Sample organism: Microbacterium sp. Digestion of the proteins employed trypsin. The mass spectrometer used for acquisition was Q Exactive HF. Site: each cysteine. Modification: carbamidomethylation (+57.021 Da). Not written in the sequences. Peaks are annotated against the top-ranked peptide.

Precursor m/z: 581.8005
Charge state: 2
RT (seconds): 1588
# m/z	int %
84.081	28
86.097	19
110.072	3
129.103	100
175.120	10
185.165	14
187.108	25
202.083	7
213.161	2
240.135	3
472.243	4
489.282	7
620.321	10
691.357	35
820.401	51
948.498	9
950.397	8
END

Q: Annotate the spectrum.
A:
m/z 175.120: y(1) +R
m/z 489.282: y(4) +SNL
m/z 620.321: y(5) +M
m/z 691.357: y(6) +A
m/z 820.401: y(7) +E
m/z 948.498: y(8) +K
m/z 472.243: b(4)
m/z 187.108: a(2)
m/z 202.083: int(SN)
m/z 84.081: K-NH3 immonium
m/z 86.097: L/I immonium

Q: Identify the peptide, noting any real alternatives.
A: DVKEAMSNLR
Confidence: 0.99
Next best: none in contention

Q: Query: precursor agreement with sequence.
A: Theoretical m/z = 581.7979, thus error = +4.5 ppm.

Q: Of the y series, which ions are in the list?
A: y1, y4, y5, y6, y7 and y8.